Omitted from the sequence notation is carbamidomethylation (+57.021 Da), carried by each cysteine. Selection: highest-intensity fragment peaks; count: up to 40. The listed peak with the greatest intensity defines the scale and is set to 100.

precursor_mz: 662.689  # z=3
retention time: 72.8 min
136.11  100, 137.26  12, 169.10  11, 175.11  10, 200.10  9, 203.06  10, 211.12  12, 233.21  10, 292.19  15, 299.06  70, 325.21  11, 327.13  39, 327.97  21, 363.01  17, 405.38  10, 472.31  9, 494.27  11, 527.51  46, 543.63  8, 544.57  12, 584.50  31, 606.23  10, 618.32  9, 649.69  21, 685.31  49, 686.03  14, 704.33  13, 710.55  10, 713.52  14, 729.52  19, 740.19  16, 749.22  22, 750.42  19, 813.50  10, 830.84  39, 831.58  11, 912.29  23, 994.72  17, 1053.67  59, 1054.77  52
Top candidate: YYYQAMIPVKDAALLAR (confident)
Elemental formula: C93H144N22O24S
Theoretical neutral mass: 1985.0445 Da
Matched intensity: 61%
Order not fixed by the main ion series: Y3-Q4, M6-I7, P8-K10, D11-A13, L14-A16
Labelled peaks: imm. Y = 136.11, a2 = 299.06, y10 = 1053.67, y13^2 = 685.31, y10^2 = 527.51, y15^2 = 830.84, b2 = 327.13, y16^2 = 912.29, y14^2 or b13-18^2 = 749.22, y12^2 = 649.69, y7 = 729.52, y14-18^2 = 740.19, b12-18^2 = 713.52, y1 = 175.11, y4 = 472.31, b4 = 618.32

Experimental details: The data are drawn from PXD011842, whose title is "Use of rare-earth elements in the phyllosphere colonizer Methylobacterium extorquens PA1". This sample is of Methylorubrum extorquens PA1 origin. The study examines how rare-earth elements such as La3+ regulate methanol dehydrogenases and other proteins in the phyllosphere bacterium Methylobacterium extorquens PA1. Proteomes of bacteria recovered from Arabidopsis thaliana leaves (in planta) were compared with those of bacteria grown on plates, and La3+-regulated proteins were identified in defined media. Proteins were digested with trypsin. Spectra were acquired by HCD fragmentation; the instrument was Orbitrap Fusion. Fragment m/z values are accurate only to about 0.5.